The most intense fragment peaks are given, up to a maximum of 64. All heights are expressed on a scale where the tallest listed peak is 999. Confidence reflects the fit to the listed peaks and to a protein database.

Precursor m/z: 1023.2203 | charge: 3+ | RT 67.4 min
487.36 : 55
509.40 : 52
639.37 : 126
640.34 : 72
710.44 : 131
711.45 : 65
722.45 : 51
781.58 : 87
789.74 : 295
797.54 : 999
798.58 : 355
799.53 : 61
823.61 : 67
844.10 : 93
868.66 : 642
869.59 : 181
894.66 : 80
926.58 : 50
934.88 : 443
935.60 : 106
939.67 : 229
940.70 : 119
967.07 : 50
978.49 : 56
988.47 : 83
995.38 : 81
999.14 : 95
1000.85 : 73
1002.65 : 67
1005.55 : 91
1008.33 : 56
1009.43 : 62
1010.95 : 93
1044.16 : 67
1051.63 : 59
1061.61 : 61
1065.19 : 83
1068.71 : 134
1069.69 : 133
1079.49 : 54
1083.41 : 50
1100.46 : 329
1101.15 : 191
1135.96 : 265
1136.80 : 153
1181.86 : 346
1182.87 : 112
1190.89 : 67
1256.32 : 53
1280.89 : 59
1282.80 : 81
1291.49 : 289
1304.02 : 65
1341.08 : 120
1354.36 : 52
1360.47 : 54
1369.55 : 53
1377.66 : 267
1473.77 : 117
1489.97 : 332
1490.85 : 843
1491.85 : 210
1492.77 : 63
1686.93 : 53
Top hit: IGMTQ(deam)VFAENGDLIPVTVIEAAPNVVLQK (confidence 45%); alternatively IGMTQVFAEN(deam)GDLIPVTVIEAAPNVVLQK (confidence 40%)
These differ only in where the modification sits.
Protein's organism: Bacillus subtilis; Precursor neutral mass: 3066.639 Da
Matched peaks, assuming the first:
487.36  y4
789.74  y15^2
797.54  y7
798.58  y7+i
844.10  b16^2
868.66  y8
869.59  y8+i
894.66  b17^2
934.88  b18-H2O^2
939.67  y9
940.70  y9+i
978.49  b9
988.47  y19^2
1000.85  b19^2
1051.63  y10-NH3
1065.19  b20^2
1068.71  y10
1100.46  b21^2
1181.86  y11
1182.87  y11+i
1280.89  y12
1291.49  b25^2
1341.08  b26^2
1377.66  b13
1473.77  b14-NH3
1490.85  b14
1491.85  b14+i
1686.93  b16

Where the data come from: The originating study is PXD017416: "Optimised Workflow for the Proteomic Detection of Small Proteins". The biological material was derived from Bacillus subtilis subsp. subtilis str. 168. Experimental condition: strain: 168 trp+; material: cells (intracellular proteins); extract: Lys-C digest; method: LTQ Orbitrap Elite, CID. Fragment ions were generated by CID. Low-resolution MS/MS; allow 0.5 m/z on fragment masses.